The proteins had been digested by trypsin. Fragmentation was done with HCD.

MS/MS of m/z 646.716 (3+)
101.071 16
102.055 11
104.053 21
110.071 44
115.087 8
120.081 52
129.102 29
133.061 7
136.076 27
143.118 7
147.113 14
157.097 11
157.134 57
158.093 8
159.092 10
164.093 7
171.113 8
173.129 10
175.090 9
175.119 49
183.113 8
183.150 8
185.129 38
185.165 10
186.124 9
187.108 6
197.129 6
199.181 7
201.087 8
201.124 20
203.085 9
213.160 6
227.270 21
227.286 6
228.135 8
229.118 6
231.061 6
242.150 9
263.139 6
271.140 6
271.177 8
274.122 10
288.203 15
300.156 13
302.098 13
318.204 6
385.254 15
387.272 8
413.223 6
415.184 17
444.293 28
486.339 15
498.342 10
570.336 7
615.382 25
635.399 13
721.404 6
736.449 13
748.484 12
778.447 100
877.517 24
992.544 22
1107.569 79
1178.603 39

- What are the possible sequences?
  [+43.0058]-INLHTVQDLLLHLPLR
How sure: 0.90

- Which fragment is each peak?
  175.119 [y1], 110.071 [H immonium], 129.102 [a1], 101.071 [Q immonium], 288.203 [y2], 385.254 [y3], 635.399 [y5], 748.484 [y6], 157.097 [b1], 498.342 [y4], 158.093 [y1-NH3], 271.177 [y2-NH3], 271.140 [b2], 318.204 [y5++], 721.404 [b6]

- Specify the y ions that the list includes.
  y1, y2, y3, y4, y5 and y6.

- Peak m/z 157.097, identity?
  m/z 157.097: b1, the first residue (I), charge 1+.